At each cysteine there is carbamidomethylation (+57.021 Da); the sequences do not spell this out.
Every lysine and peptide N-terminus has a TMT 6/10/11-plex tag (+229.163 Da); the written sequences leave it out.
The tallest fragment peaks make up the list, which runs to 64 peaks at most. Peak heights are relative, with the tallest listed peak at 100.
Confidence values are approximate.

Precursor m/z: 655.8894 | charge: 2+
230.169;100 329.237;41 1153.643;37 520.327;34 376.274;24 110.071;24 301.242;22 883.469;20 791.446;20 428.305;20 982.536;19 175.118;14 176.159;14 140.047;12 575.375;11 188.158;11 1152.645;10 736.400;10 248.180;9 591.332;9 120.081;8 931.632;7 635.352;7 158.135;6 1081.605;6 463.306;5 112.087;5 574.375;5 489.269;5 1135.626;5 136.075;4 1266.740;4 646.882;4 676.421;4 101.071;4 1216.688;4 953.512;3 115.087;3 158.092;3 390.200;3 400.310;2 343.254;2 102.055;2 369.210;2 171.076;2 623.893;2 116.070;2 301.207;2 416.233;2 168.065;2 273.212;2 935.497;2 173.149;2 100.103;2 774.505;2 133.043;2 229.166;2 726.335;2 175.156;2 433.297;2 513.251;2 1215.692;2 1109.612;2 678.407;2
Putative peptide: VVFTDGSK - 99%
Mods: only the fixed ones; Formula: C54[13C]8H101N11[15N]2O17; Theoretical neutral mass: 1309.7647 Da; Intensity explained: 59%; Bond coverage: 7 of 7; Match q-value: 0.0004; Protein match: Flavin-containing monooxygenase (NEMVEDRAFT_v1g110766, A7SAB5)
Fragment annotation:
ion	m/z
imm. F	120.081
cleaved tag	230.169
a1	301.242
b1	329.237
y1	376.274
a2	400.310
b2	428.305
y2	463.306
y3	520.327
b3	575.375
y4	635.352
precursor-H2O 2+	646.882
b4	676.421
y5	736.400
b5	791.446
y6	883.469
b7	935.497
y7	982.536

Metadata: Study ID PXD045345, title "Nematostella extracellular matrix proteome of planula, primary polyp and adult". The sample originates from Nematostella vectensis. Experimental condition: material: decellularized mesoglea (extracellular matrix). The proteins were cleaved with trypsin. The instrument used was Q Exactive.